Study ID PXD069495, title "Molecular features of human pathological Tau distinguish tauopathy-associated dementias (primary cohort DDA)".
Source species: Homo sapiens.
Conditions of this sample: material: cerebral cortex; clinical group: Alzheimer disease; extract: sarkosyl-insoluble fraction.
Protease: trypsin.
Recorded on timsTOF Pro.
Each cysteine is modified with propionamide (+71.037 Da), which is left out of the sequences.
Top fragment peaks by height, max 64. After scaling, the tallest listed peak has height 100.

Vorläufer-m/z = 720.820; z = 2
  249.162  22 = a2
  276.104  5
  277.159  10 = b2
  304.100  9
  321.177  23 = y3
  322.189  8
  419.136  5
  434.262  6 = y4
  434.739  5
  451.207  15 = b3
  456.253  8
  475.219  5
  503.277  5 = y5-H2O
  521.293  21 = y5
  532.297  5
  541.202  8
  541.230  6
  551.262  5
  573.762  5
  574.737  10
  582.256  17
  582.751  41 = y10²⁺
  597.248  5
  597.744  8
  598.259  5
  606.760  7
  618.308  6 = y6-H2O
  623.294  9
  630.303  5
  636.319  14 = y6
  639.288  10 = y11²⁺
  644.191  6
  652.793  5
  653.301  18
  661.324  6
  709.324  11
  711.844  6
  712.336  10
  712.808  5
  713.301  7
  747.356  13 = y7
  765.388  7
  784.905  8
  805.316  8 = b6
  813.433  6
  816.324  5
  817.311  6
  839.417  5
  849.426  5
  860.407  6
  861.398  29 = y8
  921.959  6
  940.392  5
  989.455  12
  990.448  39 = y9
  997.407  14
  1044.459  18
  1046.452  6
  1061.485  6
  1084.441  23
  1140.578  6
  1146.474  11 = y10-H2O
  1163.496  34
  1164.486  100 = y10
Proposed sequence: YICENQ[Ammonia-loss]DSISSK (confidence 0.40) or YICEN[Ammonia-loss]QDSISSK (confidence 0.30)
Neutral mass: 1439.625 Da